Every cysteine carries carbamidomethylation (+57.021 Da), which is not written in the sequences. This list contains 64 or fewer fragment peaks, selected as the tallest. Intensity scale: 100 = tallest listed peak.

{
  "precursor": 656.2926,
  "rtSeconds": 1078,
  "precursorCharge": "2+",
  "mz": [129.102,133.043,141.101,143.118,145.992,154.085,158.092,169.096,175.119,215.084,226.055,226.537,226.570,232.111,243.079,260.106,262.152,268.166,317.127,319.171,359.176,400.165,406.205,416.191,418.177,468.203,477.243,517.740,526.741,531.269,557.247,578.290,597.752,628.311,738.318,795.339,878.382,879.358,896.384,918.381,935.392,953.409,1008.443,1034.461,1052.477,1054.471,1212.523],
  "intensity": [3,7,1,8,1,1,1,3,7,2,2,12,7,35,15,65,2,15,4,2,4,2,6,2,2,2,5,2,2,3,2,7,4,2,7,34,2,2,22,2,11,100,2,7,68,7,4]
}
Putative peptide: VCVGTGCTASGSR
Estimated confidence: confident, 99%
Theoretical neutral mass: 1310.5707 Da
Error: -0.1 ppm
Cleavages seen: 12 of 12
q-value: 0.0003
Source protein: 4Fe-4S dicluster domain-containing protein (CBS1_01715, A0ABX5QUE9)
Labelled peaks:
133.043 immonium C(cam)
158.092 y1-NH3
175.119 y1
232.111 a2
260.106 b2
262.152 y2
317.127 int CVG
319.171 y3
359.176 b3
406.205 y4
416.191 b4
418.177 int CVGT
468.203 y10-H2O++
477.243 y5
517.740 y11-H2O++
526.741 y11++
578.290 y6
597.752 y12-H2O++
738.318 y7
795.339 y8
878.382 y9-H2O
879.358 y9-NH3
896.384 y9
935.392 y10-H2O
953.409 y10
1034.461 y11-H2O
1052.477 y11
1212.523 y12

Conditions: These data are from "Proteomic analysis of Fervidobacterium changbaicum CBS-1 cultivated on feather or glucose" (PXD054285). Species sampled: Fervidobacterium changbaicum. The sample: strain: CBS-1; genome: CP026721. Digestion was done with trypsin. What were the spectra measured on? Orbitrap Exploris 480.